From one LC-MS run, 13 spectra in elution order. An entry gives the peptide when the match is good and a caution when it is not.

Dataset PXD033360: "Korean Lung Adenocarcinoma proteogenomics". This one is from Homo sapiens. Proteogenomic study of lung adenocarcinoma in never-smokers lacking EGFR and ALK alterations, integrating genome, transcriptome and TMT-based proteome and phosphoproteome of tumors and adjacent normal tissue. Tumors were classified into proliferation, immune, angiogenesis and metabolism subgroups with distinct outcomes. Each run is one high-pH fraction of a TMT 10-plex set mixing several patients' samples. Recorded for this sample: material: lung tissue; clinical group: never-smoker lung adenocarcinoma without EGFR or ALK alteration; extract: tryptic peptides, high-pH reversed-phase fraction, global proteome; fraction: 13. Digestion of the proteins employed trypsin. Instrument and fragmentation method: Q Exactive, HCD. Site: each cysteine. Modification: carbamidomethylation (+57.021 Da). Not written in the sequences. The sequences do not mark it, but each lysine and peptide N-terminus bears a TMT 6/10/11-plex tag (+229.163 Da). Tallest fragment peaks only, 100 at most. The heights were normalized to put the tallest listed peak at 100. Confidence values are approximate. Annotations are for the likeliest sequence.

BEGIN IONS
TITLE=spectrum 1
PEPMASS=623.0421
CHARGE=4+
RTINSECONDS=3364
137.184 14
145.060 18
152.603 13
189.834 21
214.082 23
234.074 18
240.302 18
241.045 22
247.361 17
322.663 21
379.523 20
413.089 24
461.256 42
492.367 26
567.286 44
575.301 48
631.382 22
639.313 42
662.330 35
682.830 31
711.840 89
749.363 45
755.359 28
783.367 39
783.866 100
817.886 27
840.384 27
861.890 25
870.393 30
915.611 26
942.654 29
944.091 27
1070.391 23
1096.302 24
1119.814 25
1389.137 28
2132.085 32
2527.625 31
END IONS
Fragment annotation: y12^2 at 567.286, y14^2 at 639.313, y15^2 at 682.830, y18^2 at 783.367, y20^2 at 870.393, b3 at 461.256, b4 at 575.301, b5 at 662.330, b6 at 749.363, y20-NH3^2 at 861.890, y18^2 iso1 at 783.866
Leading candidate: SSGNSSSSGSGSGSTSAGSSSPGARR at M+1 (confidence 0.90)
Stretches of unproven order: S1-G3, G9-G11, G13-S14, T15-R26

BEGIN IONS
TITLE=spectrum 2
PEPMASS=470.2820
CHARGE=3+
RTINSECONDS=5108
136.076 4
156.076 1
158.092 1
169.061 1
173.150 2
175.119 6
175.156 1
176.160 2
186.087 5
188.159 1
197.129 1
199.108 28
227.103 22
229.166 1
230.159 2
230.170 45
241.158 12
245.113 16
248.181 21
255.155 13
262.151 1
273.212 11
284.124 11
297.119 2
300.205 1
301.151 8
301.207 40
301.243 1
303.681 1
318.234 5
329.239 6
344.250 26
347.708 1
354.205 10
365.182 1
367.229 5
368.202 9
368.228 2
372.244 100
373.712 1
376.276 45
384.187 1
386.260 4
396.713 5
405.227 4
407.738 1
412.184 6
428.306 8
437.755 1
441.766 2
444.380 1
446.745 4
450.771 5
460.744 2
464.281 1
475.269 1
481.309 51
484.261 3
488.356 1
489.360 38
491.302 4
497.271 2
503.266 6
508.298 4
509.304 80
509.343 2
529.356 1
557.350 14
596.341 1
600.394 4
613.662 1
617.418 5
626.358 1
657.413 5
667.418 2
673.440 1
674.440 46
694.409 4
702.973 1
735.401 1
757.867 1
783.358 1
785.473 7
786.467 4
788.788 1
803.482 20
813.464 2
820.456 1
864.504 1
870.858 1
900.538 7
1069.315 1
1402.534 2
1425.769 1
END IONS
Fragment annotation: y1 at 376.276, y2 at 489.360, y3 at 617.418, y4 at 674.440, y5 at 803.482, y6 at 900.538, y6^2 at 450.771, b1 at 301.207, b2 at 372.244, b3 at 509.304, b3^2 at 255.155, b4^2 at 303.681, b5 at 735.401, b5^2 at 368.202, b6^2 at 396.713, b7^2 at 460.744, y3-NH3 at 600.394, y4-NH3 at 657.413, y5-H2O at 785.473, y6-H2O^2 at 441.766, a1 at 273.212, a2 at 344.250, a3 at 481.309, precursor-H2O^3 at 464.281, int(GQ-CO) at 158.092, int(GQ) at 186.087, int(PE-CO) at 199.108, int(PE) at 227.103, int(PEG) at 284.124, int(PEGQ) at 412.184, tag ion at 230.170
Leading candidate: AAHPEGQLK (confidence 0.99)
Mass error: +0.1 ppm
Stretches of unproven order: none

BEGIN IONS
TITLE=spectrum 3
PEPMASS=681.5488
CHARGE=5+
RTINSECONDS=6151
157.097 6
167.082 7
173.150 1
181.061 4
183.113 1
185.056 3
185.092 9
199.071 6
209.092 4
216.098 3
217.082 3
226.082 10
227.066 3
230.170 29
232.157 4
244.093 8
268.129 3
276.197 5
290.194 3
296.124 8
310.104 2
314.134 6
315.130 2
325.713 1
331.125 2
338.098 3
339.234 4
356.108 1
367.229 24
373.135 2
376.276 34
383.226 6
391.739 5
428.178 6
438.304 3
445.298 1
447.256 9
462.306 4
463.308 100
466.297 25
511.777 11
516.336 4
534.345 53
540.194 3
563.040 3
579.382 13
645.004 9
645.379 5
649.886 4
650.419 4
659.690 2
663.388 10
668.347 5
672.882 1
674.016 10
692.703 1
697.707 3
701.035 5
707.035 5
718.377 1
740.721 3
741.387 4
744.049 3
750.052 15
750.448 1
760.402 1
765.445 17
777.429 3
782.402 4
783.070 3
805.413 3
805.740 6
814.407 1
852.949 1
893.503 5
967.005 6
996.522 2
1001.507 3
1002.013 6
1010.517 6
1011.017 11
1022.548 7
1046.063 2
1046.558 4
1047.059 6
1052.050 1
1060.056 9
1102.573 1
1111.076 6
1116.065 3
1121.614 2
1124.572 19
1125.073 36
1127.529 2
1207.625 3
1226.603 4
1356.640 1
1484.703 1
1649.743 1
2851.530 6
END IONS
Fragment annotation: y1 at 376.276, y2 at 463.308, y2^2 at 232.157, y3 at 534.345, y4 at 663.388, y5 at 777.429, b1 at 367.229, b2 at 466.297, b3 at 579.382, b3^2 at 290.194, b4 at 650.419, b4^2 at 325.713, b5 at 765.445, b5^2 at 383.226, b6 at 893.503, b6^2 at 447.256, b7 at 1022.548, b7^2 at 511.777, b8 at 1121.614, y2-H2O at 445.298, y3-H2O at 516.336, y4-H2O at 645.379, y5-NH3 at 760.402, a1 at 339.234, a2 at 438.304, precursor-CH4SO^5 at 668.347, int(PS-CO) at 157.097, int(PS-H2O) at 167.082, int(PS) at 185.092, int(ES-H2O) at 199.071, int(TN) at 216.098, int(ES) at 217.082, int(DQ) at 244.093, int(EPS-H2O) at 296.124, int(EPS) at 314.134, int(ADQ) at 315.130, int(SEN) at 331.125, int(DQE) at 373.135, int(PSEN) at 428.178, tag ion at 230.170
Leading candidate: HVIADQEVM[+15.9949]ETNRVESVEPSENEASK at M+2 (confidence 0.70) / HVIADQEVMETNRVESVEP[+15.9949]SENEASK at M+2 (confidence 0.15) / another sequence or form (confidence 0.15)

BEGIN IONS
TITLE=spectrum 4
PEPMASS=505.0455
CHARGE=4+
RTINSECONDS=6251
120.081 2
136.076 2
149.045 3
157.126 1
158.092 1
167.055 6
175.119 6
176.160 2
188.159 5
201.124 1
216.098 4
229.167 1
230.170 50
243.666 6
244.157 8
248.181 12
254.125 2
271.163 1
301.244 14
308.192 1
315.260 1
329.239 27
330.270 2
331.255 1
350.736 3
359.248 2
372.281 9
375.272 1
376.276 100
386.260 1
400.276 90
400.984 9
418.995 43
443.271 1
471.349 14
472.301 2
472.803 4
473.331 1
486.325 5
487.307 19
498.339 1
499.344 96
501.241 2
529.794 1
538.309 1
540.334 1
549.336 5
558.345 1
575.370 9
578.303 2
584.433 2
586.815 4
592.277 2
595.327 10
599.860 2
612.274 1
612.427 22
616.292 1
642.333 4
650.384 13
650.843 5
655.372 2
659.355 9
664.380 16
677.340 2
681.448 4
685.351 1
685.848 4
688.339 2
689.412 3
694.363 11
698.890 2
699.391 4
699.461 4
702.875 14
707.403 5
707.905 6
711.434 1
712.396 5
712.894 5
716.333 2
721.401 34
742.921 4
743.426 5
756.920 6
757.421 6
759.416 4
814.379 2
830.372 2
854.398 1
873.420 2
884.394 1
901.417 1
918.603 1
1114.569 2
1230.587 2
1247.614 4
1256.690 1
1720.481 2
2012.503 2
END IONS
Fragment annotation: y1 at 376.276, y3 at 575.370, y4 at 689.412, y7^2 at 538.309, y8^2 at 595.327, y9^2 at 659.355, y10^2 at 702.875, y11^2 at 759.416, b1 at 329.239, b2 at 400.276, b3 at 499.344, b4 at 612.427, b5 at 699.461, b8^2 at 549.336, b9^2 at 599.860, b10^2 at 664.380, b11^2 at 721.401, b12^2 at 756.920, y1-NH3 at 359.248, y2-H2O at 486.325, y2-NH3 at 487.307, y2-NH3^2 at 244.157, y3-NH3 at 558.345, y7-NH3^2 at 529.794, y8-NH3^2 at 586.815, y9-NH3^2 at 650.843, y10-NH3^2 at 694.363, b5-H2O at 681.448, b8-H2O^2 at 540.334, b10-H2O^2 at 655.372, b11-H2O^2 at 712.396, b11-NH3^2 at 712.894, a1 at 301.244, a2 at 372.281, a3 at 471.349, a4 at 584.433, int(LS) at 201.124, int(SQ) at 216.098, int(NRTE) at 501.241, tag ion at 230.170, b12^2 iso1 at 757.421
Leading candidate: VAVLSQNRTENAQK at M+1 (confidence 0.99)
Stretches of unproven order: none

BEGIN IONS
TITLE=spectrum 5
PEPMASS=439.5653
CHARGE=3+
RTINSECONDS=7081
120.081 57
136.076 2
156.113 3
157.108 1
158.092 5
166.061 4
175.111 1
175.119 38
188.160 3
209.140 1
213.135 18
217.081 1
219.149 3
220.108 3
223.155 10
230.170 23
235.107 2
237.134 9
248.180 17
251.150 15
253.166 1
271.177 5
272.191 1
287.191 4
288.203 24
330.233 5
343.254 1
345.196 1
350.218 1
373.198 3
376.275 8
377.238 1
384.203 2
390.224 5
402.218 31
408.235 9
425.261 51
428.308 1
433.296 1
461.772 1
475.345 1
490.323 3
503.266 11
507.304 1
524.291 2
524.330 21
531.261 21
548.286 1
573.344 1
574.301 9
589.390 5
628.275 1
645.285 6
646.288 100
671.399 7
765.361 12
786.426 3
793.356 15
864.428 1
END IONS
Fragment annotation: y1 at 175.119, y2 at 288.203, y3 at 425.261, y3^2 at 213.135, y4 at 524.330, y5 at 671.399, y6 at 786.426, b1 at 287.191, b2 at 402.218, b3 at 531.261, b4 at 646.288, b5 at 793.356, y1-H2O at 157.108, y1-NH3 at 158.092, y2-NH3 at 271.177, y3-NH3 at 408.235, y4-NH3 at 507.304, b2-H2O at 384.203, b4-H2O at 628.275, a3 at 503.266, a5 at 765.361, int(VH-CO) at 209.140, int(HL-CO) at 223.155, int(VH) at 237.134, int(HL) at 251.150, int(VHL) at 350.218, Imm-F at 120.081, tag ion at 230.170
Leading candidate: GDEDFVHLR (confidence 0.99)
Mass error: +1.3 ppm
Stretches of unproven order: none

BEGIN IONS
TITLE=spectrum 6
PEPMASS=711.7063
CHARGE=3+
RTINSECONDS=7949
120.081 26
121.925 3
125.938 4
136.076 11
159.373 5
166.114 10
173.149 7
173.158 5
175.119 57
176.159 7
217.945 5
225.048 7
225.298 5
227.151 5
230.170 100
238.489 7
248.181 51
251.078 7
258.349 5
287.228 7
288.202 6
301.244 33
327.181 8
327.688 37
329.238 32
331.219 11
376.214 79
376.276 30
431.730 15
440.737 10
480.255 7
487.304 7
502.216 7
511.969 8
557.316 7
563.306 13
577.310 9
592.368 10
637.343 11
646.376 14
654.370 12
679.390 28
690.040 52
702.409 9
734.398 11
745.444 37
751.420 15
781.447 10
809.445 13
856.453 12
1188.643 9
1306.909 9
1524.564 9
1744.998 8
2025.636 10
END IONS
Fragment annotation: y1 at 175.119, y2 at 331.219, y2^2 at 166.114, y4 at 557.316, y5 at 654.370, y5^2 at 327.688, y6 at 751.420, y6^2 at 376.214, y7^2 at 440.737, b1 at 329.238, b3 at 563.306, b5 at 809.445, y5-NH3 at 637.343, y6-NH3 at 734.398, y7-H2O^2 at 431.730, b4-CH4SO at 646.376, b5-CH4SO at 745.444, b10-CH4SO at 1188.643, a1 at 301.244, a5 at 781.447, precursor-CH4SO^3 at 690.040, int(PPER) at 480.255, int(PPPER) at 577.310, Imm-F at 120.081, tag ion at 230.170
Leading candidate: VSM[+15.9949]FVLGTGDEPPPERR at M+1 (confidence 0.99)
Stretches of unproven order: S2-M3, F4-V5, L6-D10, P14-E15

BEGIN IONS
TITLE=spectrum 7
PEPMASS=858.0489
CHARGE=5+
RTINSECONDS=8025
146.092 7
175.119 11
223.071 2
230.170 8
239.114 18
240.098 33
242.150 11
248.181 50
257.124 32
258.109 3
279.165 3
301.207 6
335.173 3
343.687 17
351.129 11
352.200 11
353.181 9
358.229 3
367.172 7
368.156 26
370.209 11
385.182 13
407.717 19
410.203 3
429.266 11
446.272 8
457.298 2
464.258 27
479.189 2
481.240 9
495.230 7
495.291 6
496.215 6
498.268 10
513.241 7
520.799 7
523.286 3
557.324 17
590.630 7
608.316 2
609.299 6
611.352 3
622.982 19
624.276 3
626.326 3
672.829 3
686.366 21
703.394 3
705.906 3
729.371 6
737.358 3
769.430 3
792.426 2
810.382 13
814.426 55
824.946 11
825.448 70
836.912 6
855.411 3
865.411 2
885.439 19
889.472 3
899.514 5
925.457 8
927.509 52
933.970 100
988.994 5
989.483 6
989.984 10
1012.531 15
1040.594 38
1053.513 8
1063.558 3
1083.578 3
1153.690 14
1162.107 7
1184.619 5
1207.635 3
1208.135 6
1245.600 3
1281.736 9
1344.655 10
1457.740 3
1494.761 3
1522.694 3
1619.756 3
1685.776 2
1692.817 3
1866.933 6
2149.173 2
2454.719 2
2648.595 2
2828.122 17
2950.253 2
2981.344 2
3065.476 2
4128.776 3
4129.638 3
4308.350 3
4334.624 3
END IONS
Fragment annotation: y1 at 175.119, b1 at 301.207, b2 at 429.266, b3 at 557.324, b4 at 686.366, b5 at 814.426, b6 at 927.509, b7 at 1040.594, b9 at 1281.736, y14-H2O at 1522.694, y15-H2O at 1619.756, y15-H2O^2 at 810.382, a6 at 899.514, int(QLQ) at 370.209, int(QQQ) at 385.182, int(QPPS) at 410.203, int(QLQQ) at 498.268, int(QQQQ) at 513.241, int(PPSQL) at 523.286, tag ion at 230.170
Leading candidate: AQQEQLLLQKQLQQQQQ[+0.9840]QPPSQLCTAPASSHER (confidence 0.15) / AQQEQLLLQKQLQ[+0.9840]QQQQQPPSQLCTAPASSHER (confidence 0.10) / AQQEQLLLQKQLQQQQ[+0.9840]QQPPSQLCTAPASSHER (confidence 0.10) / AQQEQLLLQKQLQQQ[+0.9840]QQQPPSQLCTAPASSHER (confidence 0.10) / another sequence or form (confidence 0.55)

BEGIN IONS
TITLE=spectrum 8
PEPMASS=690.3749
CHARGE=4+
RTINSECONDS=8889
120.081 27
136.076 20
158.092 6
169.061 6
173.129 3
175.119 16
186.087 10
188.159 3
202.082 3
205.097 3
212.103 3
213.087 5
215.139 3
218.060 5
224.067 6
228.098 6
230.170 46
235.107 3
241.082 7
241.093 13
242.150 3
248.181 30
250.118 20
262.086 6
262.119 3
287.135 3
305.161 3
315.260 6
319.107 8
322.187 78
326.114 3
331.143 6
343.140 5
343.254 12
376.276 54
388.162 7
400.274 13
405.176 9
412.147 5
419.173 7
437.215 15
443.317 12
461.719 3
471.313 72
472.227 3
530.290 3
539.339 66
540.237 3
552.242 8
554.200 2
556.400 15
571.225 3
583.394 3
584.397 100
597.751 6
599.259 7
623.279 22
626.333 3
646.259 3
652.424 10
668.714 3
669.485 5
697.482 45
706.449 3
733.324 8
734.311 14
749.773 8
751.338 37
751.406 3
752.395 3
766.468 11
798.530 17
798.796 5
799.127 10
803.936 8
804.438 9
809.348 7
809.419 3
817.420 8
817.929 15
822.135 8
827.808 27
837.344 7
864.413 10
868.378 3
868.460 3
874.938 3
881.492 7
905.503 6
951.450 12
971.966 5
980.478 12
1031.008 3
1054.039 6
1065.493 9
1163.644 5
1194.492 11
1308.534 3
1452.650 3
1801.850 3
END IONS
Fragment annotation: y1 at 376.276, y2 at 539.339, y3 at 652.424, y4 at 766.468, y5 at 881.492, y11^2 at 817.420, y12^2 at 874.938, y14^2 at 980.478, y15^2 at 1031.008, b1 at 343.254, b2 at 400.274, b3 at 471.313, b4 at 584.397, b5 at 697.482, b6 at 798.530, b13^2 at 817.929, b15^3 at 626.333, y14-NH3^2 at 971.966, b13-NH3^2 at 809.419, a1 at 315.260, a3 at 443.317, a4 at 556.400, a5 at 669.485, int(PN) at 212.103, int(LT) at 215.139, int(GAI) at 242.150, Imm-Y at 136.076, tag ion at 230.170
Leading candidate: LGAILTPNDGRCHLEDNLYK at M+1 (confidence 0.99)
Stretches of unproven order: P7-N8, G10-H13, L14-E15

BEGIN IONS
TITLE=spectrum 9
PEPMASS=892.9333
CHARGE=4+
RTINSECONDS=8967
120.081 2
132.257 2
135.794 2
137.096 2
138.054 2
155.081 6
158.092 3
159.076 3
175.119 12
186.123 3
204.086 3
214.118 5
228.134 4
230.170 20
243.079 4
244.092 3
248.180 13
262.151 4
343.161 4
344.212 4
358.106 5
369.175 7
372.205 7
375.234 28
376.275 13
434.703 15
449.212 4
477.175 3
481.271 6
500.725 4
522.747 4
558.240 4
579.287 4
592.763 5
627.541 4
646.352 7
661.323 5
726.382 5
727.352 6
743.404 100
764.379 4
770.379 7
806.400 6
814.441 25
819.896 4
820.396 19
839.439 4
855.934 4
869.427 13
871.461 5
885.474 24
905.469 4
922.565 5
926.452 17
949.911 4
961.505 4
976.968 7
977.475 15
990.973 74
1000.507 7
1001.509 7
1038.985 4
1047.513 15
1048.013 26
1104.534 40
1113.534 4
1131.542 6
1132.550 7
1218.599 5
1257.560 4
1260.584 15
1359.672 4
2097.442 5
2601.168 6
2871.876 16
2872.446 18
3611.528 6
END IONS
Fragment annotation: y1 at 175.119, y2 at 262.151, y3 at 375.234, y6 at 646.352, y7 at 743.404, y7^2 at 372.205, y8 at 814.441, y9 at 885.474, y10 at 1000.507, y11 at 1131.542, y12 at 1260.584, b1 at 344.212, b2 at 481.271, b5^2 at 434.703, b8^2 at 592.763, b10^2 at 727.352, b12^2 at 819.896, b13^2 at 869.427, b15^2 at 926.452, b16^2 at 990.973, b17^2 at 1047.513, b18^2 at 1104.534, b20^2 at 1218.599, y1-NH3 at 158.092, y7-NH3 at 726.382, y11-H2O at 1113.534, int(PG) at 155.081, int(NV-CO) at 186.123, int(NV) at 214.118, int(QV) at 228.134, int(GGE) at 244.092, int(NVE) at 343.161, int(PGVD) at 369.175, tag ion at 230.170, b12^2 iso1 at 820.396, y10 iso1 at 1001.509, b17^2 iso1 at 1048.013, y11 iso1 at 1132.550
Leading candidate: NHEEEMNALRGQVGGEINVEMDAAPGVDLSR at M+2 (confidence 0.99)
Stretches of unproven order: M6-A8, L9-R10, G11-Q12, G26-D28

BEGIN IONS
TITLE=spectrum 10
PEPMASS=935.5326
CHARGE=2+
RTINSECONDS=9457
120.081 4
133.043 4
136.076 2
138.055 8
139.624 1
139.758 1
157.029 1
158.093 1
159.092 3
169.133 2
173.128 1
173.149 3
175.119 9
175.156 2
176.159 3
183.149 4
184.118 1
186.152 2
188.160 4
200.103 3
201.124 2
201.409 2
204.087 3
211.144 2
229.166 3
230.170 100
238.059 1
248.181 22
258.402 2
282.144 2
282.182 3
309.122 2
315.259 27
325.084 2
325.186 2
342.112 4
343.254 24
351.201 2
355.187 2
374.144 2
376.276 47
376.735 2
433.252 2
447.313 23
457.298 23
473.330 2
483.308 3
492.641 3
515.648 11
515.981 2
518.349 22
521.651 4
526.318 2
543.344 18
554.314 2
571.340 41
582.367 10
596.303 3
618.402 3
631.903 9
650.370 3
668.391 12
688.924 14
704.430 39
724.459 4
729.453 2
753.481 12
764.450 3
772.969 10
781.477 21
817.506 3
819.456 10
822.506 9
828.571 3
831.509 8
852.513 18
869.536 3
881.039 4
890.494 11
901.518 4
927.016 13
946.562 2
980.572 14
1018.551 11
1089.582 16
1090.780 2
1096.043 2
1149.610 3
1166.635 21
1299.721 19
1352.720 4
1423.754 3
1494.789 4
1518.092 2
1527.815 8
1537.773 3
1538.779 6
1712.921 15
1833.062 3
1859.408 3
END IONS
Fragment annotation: y1 at 376.276, y2 at 447.313, y3 at 518.349, y4 at 704.430, y5 at 819.456, y6 at 890.494, y7 at 1018.551, y8 at 1089.582, y10 at 1299.721, y10^2 at 650.370, y12 at 1527.815, b1 at 343.254, b2 at 457.298, b3 at 571.340, b4 at 668.391, b5 at 781.477, b6 at 852.513, b7 at 980.572, b9 at 1166.635, b10 at 1352.720, b11 at 1423.754, b12 at 1494.789, b3-NH3 at 554.314, b5-NH3 at 764.450, b9-NH3 at 1149.610, a1 at 315.259, a3 at 543.344, a5 at 753.481, precursor-NH3^2 at 927.016, int(PL-CO) at 183.149, int(AQ) at 200.103, int(PL) at 211.144, int(PLA) at 282.182, int(NPL) at 325.186, int(PLAQAD) at 596.303, Imm-W at 159.092, tag ion at 230.170
Leading candidate: INNPLAQADWAAK (confidence 0.99)
Mass error: -0.4 ppm
Stretches of unproven order: none

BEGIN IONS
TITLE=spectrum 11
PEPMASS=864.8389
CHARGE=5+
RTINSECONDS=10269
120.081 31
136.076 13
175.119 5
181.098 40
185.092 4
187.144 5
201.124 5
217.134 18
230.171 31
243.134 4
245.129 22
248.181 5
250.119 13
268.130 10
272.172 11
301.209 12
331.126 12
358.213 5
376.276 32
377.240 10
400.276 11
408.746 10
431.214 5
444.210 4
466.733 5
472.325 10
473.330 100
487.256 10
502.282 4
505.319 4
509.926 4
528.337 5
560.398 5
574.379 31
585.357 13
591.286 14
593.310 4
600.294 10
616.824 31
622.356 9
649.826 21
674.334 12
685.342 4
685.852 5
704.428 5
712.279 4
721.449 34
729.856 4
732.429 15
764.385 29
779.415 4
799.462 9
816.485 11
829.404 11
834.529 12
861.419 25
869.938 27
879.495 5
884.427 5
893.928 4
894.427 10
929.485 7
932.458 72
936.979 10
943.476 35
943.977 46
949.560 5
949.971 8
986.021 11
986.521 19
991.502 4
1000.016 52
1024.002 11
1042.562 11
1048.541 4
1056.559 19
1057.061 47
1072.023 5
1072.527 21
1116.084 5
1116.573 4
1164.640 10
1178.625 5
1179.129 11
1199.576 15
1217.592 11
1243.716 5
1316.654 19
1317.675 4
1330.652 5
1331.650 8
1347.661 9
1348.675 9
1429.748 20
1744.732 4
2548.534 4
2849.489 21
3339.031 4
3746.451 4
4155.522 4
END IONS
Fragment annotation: y1 at 175.119, y2 at 272.172, y6 at 816.485, y6^2 at 408.746, y10^2 at 616.824, y11 at 1347.661, y11^2 at 674.334, b1 at 301.209, b2 at 400.276, b3 at 528.337, b4 at 585.357, b5 at 732.429, b6 at 879.495, b14^2 at 869.938, b15^2 at 943.476, b16^2 at 1000.016, b17^2 at 1056.559, b19^2 at 1178.625, y6-NH3 at 799.462, y11-NH3 at 1330.652, b16-NH3^2 at 991.502, a5 at 704.428, int(LPF) at 358.213, int(PFLE) at 487.256, Imm-F at 120.081, tag ion at 230.171, b15^2 iso1 at 943.977, b17^2 iso1 at 1057.061, b19^2 iso1 at 1179.129, y11-NH3 iso1 at 1331.650, y11 iso1 at 1348.675
Leading candidate: AVQGFFTSNNATRDFLLPFLEEPM[+15.9949]DTEADLQFRPR at M+2 (confidence 0.75) / AVQGFFTSNNATRDFLLPFLEEP[+15.9949]MDTEADLQFRPR at M+2 (confidence 0.10) / another sequence or form (confidence 0.15)

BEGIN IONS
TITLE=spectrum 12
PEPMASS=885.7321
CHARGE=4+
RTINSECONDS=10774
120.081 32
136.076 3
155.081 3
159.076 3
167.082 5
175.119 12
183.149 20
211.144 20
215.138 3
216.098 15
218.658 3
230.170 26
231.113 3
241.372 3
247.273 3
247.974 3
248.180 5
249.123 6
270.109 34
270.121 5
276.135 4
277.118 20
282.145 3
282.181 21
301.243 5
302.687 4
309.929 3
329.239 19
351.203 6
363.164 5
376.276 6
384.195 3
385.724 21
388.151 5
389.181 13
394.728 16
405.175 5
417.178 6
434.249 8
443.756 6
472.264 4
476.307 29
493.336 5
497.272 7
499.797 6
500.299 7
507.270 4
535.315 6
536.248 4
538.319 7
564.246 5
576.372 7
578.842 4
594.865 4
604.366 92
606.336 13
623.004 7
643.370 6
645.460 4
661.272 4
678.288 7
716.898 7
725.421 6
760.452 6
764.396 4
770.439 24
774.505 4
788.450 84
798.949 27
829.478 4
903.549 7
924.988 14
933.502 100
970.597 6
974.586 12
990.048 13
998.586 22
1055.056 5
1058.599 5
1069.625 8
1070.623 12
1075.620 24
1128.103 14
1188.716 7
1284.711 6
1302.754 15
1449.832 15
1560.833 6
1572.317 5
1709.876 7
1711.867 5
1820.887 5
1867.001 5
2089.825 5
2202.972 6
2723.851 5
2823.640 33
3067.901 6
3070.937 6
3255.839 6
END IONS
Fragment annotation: y1 at 175.119, y3 at 645.460, y4 at 774.505, y5 at 903.549, y6 at 974.586, y7 at 1075.620, y7^2 at 538.319, y8 at 1188.716, y8^2 at 594.865, y9 at 1302.754, y10 at 1449.832, y10^2 at 725.421, y11^2 at 798.949, y14^2 at 933.502, y15^2 at 990.048, y17^2 at 1128.103, b1 at 329.239, b2 at 476.307, b3 at 604.366, b5 at 788.450, b7 at 998.586, b8 at 1069.625, b10 at 1284.711, b12 at 1560.833, y7-NH3 at 1058.599, y9-NH3^2 at 643.370, y10-NH3^2 at 716.898, y14-NH3^2 at 924.988, b5-H2O at 770.439, a1 at 301.243, a3 at 576.372, a5 at 760.452, a7 at 970.597, int(PG) at 155.081, int(AS) at 159.076, int(PL-CO) at 183.149, int(PL) at 211.144, int(LT) at 215.138, int(SQ) at 216.098, int(FE-CO) at 249.123, int(PGD) at 270.109, int(FQ) at 276.135, int(FE) at 277.118, int(PSP) at 282.145, int(PLA) at 282.181, int(SQF) at 363.164, int(QFE) at 405.175, int(PGDF) at 417.178, int(PLASQ) at 497.272, int(PGDFF) at 564.246, int(PGDFFN) at 678.288, Imm-F at 120.081, tag ion at 230.170, b8 iso1 at 1070.623
Leading candidate: VFQPSPLASQFELPGDFFNLTAEEIKR at M+1 (confidence 0.99)
Stretches of unproven order: P4-S5, P6-L7, S9-Q10, F11-E12, P14-D16, I25-K26

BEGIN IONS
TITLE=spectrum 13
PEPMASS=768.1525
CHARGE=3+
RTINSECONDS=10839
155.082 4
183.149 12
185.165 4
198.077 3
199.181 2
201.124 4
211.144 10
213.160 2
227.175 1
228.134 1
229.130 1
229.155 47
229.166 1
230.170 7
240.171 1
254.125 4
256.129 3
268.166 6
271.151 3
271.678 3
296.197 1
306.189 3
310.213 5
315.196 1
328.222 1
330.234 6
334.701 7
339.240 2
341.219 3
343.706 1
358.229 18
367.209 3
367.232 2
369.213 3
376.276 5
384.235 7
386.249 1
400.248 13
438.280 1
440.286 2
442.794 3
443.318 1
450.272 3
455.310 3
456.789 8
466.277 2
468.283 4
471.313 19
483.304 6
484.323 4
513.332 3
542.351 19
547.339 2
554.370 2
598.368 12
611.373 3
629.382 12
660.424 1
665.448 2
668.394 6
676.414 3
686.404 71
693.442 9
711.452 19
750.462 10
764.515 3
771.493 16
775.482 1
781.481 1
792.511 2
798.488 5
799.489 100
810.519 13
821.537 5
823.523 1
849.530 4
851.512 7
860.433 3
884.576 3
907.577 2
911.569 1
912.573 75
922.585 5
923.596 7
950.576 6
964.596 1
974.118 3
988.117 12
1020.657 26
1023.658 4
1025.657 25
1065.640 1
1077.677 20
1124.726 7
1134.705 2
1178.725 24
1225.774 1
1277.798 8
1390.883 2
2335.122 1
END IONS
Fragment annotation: y2 at 229.155, y3 at 328.222, y4 at 484.323, y5 at 598.368, y6 at 711.452, y7 at 810.519, y9 at 1020.657, y10 at 1077.677, y11 at 1178.725, y12 at 1277.798, y13 at 1390.883, b1 at 358.229, b2 at 471.313, b3 at 542.351, b4 at 629.382, b5 at 686.404, b6 at 799.489, b7 at 912.573, b8 at 1025.657, b9 at 1124.726, b10 at 1225.774, b17^2 at 988.117, y2-H2O at 211.144, y3-H2O at 310.213, y19-NH3^2 at 964.596, b4-H2O at 611.373, b5-H2O at 668.394, b6-H2O at 781.481, a1 at 330.234, a2 at 443.318, a6 at 771.493, a7 at 884.576, int(GP) at 155.082, int(LV-CO) at 185.165, int(LL-CO) at 199.181, int(VT) at 201.124, int(LV) at 213.160, int(LL) at 227.175, int(LN) at 228.134, int(TGP) at 256.129, int(GPL) at 268.166, int(NR) at 271.151, int(GPLV) at 367.232, int(TGPL) at 369.213, int(LNR) at 384.235, int(LVLN) at 440.286, int(VLNR) at 483.304, int(PLVLNR) at 693.442, tag ion at 230.170
Leading candidate: QLASGLLLVTGPLVLNRVPL (confidence 0.99)
Mass error: +0.3 ppm
Stretches of unproven order: P12-L13, P19-L20